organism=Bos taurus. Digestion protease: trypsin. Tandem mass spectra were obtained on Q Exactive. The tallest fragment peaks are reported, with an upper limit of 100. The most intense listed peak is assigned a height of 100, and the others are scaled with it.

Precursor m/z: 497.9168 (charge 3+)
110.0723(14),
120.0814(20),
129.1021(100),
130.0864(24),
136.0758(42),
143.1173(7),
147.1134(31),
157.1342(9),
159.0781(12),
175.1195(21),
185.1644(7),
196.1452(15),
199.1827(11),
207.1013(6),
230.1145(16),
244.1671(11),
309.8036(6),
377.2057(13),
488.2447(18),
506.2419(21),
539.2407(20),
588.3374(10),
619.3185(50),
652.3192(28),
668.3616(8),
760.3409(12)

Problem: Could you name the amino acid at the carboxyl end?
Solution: Lysine, i.e. K.

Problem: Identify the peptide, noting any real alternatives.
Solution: MKGEAENILETEK - 0.99

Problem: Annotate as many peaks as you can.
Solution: 129.1021 [y1-H2O], 130.0864 [y1-NH3], 147.1134 [y1], 377.2057 [y3], 488.2447 [y8++], 506.2419 [y4], 619.3185 [y5], 760.3409 [b7]

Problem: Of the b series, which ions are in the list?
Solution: b7.

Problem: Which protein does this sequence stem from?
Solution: Plasminogen receptor with a C-terminal lysine (PLGRKT, F6Q722), residues 121 to 133.